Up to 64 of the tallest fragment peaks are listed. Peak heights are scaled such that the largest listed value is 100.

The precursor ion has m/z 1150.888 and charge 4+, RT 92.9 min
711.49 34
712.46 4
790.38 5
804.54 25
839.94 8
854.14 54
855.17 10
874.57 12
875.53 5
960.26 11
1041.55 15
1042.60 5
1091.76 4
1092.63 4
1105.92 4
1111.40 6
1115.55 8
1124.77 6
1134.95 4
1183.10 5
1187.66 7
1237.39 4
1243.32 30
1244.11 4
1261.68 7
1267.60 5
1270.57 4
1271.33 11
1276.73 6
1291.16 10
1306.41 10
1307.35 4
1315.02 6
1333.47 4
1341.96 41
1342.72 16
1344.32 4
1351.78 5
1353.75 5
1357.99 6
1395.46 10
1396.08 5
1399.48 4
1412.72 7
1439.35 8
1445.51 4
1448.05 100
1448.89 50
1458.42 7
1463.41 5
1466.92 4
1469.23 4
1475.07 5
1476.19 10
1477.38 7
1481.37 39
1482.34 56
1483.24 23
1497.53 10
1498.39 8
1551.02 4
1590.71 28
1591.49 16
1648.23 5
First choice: [+304.2071]-LIEVDK[+304.2071]DWVPDAAGTSLYVRPVLIGNEPSLGVSQPTR, probable, 90%
Formula: C195[13C]14H337N49[15N]4O62
Theoretical neutral mass: 4599.5198 Da
From protein: Branched-chain-amino-acid aminotransferase, mitochondrial (BCAT2, O15382)
Neutral mass: 4599.523 Da
Fragment matches: 1041.55 is y10; 1091.76 is y20(2+); 1306.41 is y25(2+); 1341.96 is y26(2+) +A; 1399.48 is y27(2+) +D; 1448.05 is y28(2+) +P; 1497.53 is y29(2+) +V; 1590.71 is y30(2+) +W; 1395.46 is y36(3+); 874.57 is b5; 711.49 is b7(2+) +K[+304.2071]D; 804.54 is b8(2+) +W; 854.14 is b9(2+) +V; 1476.19 is b36(3+); 1267.60 is y12-17; 875.53 is b5 13C; 1042.60 is y10 13C

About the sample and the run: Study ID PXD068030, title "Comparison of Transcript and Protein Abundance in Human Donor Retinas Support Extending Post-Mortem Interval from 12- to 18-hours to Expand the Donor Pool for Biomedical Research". Sample origin: Homo sapiens. Recorded for this sample: material: retina (macular punch inferior to fovea); mixed in multiplex: post-mortem interval 12 h and 18 h, 7 donors; fraction: high pH fraction 32% acetonitrile. The enzyme used for digestion was trypsin. Instrument = Orbitrap Eclipse; fragmentation = CID. MS2 resolution: low (0.5 m/z tolerance).